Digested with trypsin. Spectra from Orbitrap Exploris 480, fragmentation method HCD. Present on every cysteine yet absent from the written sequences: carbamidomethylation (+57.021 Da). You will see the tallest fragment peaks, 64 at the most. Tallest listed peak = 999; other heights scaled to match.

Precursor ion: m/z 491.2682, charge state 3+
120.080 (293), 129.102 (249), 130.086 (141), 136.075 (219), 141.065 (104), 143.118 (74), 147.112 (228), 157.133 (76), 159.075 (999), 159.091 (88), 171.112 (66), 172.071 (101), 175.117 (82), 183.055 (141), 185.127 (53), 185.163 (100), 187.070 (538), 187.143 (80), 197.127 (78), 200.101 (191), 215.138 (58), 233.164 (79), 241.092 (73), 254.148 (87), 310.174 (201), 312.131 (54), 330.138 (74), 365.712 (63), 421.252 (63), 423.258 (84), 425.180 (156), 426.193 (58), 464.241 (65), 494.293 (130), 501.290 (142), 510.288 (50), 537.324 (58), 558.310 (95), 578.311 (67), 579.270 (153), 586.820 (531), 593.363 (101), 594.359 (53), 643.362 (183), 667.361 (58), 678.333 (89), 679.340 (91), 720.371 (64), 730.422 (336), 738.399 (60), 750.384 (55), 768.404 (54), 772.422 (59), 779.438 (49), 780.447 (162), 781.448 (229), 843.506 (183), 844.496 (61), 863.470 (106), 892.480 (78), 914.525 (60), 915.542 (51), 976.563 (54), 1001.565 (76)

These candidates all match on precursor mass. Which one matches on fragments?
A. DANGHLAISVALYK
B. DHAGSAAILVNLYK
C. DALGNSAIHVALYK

DALGNSAIHVALYK, choice C. Looking at matched b and y ions, we get 7 for A, 3 for B and 14 for C.

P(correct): 99%
Peak annotations:
- 159.075: a2
- 187.070: b2
- 586.820: y11++
- 730.422: y6
- 129.102: y1-H2O
- 147.112: y1
- 136.075: imm Y
- 310.174: y2
- 843.506: y7
- 643.362: y12++
- 501.290: y9++
- 130.086: y1-NH3
- 494.293: y4
- 172.071: int. GN
- 593.363: y5
- 558.310: y10++
- 423.258: y3
- 157.133: int. AL-CO
- 1001.565: y9
- 330.138: int. GNSA
- 143.118: int. LG-CO
- 578.311: y11-NH3++
- 171.112: int. LG
- 365.712: y6++
- 421.252: int. AIHV
- 185.127: int. AL